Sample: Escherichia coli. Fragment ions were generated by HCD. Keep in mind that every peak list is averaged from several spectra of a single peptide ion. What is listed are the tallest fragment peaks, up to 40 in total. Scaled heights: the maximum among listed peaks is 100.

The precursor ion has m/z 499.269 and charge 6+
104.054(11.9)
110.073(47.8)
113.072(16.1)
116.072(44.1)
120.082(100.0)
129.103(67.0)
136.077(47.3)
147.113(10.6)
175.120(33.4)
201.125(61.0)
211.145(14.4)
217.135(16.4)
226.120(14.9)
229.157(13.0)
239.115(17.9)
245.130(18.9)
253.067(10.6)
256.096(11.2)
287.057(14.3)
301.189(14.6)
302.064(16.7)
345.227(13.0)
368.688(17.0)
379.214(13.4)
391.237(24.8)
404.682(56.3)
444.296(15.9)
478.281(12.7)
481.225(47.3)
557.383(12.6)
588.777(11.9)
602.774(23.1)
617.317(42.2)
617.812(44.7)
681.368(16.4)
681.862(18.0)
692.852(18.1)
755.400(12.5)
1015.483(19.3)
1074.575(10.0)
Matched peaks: y1 +R at 175.120; y3 +VA at 345.227; y4 +V at 444.296; y5 +L at 557.383; immonium M at 104.054; immonium Y at 136.077
What it could be:
1. YQELKDIIAILGMDELSEEDKLVVAR, 60%